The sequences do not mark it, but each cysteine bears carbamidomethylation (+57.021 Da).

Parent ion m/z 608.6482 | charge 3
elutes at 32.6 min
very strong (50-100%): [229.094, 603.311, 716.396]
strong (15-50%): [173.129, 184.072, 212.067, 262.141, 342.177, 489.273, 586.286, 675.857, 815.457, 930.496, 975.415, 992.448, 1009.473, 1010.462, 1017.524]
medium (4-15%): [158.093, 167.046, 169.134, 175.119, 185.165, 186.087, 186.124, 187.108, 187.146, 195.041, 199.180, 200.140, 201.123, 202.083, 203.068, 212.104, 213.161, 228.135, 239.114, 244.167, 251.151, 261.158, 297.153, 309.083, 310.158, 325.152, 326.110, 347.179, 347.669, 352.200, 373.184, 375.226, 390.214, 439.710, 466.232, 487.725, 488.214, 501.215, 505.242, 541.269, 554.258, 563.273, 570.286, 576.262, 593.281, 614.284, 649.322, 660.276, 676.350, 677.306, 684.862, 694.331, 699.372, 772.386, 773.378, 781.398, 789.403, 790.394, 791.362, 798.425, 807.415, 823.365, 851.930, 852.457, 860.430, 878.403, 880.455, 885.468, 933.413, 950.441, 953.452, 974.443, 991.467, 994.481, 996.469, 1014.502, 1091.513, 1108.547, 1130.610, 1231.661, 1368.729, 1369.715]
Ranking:
1) NNNIHTLSDVLNNIDK [99%]
Elemental formula: C76H126N24O28 | Calculated monoisotopic mass: 1822.9173 Da | Explained intensity: 69% | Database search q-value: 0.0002
Fragment matches: 173.13 is int(LS-CO), 185.17 is int(VL-CO), 200.14 is int(NI-CO), 201.12 is int(LS), 203.07 is int(SD), 212.07 is b(2)-NH3, 213.16 is int(VL), 228.14 is int(NI), 229.09 is b(2), 239.11 is int(HT), 251.15 is int(IH), 262.14 is y(2), 326.11 is b(3)-NH3, 342.18 is int(NNI), 347.67 is b(6)++, 352.20 is int(IHT), 375.23 is y(3), 489.27 is y(4), 505.24 is b(9)++, 576.26 is b(5)-NH3, 586.29 is y(5)-NH3, 593.28 is b(5), 603.31 is y(5), 675.86 is y(12)-H2O++, 676.35 is y(12)-NH3++, 677.31 is b(6)-NH3, 684.86 is y(12)++, 694.33 is b(6), 699.37 is y(6)-NH3, 716.40 is y(6), 789.40 is b(7)-H2O, 790.39 is b(7)-NH3, 798.43 is y(14)++, 807.42 is b(7), 815.46 is y(7), 930.50 is y(8), 991.47 is b(9)-H2O, 992.45 is b(9)-NH3, 1009.47 is b(9), 1017.52 is y(9), 1091.51 is b(10)-NH3, 1108.55 is b(10), 1130.61 is y(10), 1231.66 is y(11), 1368.73 is y(12)

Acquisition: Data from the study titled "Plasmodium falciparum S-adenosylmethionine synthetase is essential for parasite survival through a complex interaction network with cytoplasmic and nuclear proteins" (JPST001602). Conditions of this sample: organism: Plasmodium falciparum; strain: NF54; extract: streptavidin pull-down of biotinylated proteins; method: nanoLC-MS/MS Orbitrap Exploris 480 DDA positive mode. Proteins were proteolysed with trypsin. Fragmented using HCD.